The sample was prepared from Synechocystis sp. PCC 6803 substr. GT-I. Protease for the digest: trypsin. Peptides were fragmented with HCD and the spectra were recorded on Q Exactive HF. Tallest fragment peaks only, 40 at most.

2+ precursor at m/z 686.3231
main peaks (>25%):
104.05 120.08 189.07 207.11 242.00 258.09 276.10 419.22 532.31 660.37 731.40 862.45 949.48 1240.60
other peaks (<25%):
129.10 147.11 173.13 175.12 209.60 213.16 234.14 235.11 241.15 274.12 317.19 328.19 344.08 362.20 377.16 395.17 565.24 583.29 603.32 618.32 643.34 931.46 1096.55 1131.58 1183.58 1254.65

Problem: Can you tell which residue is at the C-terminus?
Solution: Lysine, i.e. K.

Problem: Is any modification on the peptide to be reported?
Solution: Nope.

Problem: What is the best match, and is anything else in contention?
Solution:
#1 MGSFSMAQLGQSK | secure

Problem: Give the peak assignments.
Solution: 949.48 is y9 | 731.40 is y7 | 419.22 is y4 | 862.45 is y8 | 104.05 is imm M | 276.10 is b3 | 532.31 is y5 | 120.08 is imm F | 189.07 is b2 | 258.09 is b3-18 | 660.37 is y6 | 1240.60 is y12 | 207.11 is internal SF-28 | 1096.55 is y10 | 234.14 is y2 | 931.46 is y9-18 | 643.34 is y6-17 | 1183.58 is y11 | 235.11 is internal SF | 147.11 is y1 | 583.29 is y11-18(2+) | 362.20 is y3 | 129.10 is y1-18

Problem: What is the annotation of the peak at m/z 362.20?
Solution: It is y3 at m/z 362.20: the last 3 residues (QSK), charge 1+.